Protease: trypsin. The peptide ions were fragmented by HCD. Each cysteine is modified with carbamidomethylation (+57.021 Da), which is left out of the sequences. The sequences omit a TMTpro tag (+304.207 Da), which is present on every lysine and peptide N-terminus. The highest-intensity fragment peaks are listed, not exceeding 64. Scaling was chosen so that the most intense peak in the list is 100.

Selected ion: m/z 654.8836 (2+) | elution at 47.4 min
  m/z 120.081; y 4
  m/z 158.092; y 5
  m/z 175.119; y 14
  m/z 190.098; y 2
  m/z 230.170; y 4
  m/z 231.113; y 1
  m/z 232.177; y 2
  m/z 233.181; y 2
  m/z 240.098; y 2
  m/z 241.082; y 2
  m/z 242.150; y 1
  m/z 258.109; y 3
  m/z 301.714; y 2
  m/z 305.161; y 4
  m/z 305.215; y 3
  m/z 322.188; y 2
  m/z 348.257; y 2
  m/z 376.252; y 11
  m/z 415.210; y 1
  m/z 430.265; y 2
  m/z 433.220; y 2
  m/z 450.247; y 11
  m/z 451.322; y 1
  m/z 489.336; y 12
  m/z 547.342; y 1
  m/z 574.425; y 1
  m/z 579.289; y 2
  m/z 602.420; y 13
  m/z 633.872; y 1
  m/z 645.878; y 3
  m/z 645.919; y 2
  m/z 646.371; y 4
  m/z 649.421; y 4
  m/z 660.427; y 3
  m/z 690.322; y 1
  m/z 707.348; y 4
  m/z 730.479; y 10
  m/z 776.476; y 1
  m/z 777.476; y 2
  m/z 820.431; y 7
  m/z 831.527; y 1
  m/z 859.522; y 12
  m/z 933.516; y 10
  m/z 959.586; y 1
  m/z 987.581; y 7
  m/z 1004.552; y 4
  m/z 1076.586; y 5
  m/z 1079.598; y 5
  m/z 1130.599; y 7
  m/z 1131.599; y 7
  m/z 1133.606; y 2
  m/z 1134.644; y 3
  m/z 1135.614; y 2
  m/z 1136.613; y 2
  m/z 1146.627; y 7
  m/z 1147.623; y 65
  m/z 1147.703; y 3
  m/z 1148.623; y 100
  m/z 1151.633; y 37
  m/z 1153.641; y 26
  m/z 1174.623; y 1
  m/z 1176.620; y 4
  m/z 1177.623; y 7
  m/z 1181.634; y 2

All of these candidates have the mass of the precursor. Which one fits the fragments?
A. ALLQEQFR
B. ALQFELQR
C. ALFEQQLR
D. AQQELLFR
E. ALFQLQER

The answer is A, ALLQEQFR.

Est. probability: 99%
Annotated peaks: {"y1": 175.119, "y2": 322.188, "y3": 450.247, "y4": 579.289, "y5": 707.348, "y6": 820.431, "y7": 933.516, "b1": 376.252, "b2": 489.336, "b3": 602.420, "b4": 730.479, "b5": 859.522, "b6": 987.581, "b7": 1134.644, "y1-NH3": 158.092, "y2-NH3": 305.161, "y3-NH3": 433.220, "y5-NH3": 690.322, "a1": 348.257, "a3": 574.425, "a5": 831.527, "a6": 959.586, "prec-H2O²⁺": 645.878, "prec-NH3²⁺": 646.371, "imm F": 120.081, "intact tag": 305.215}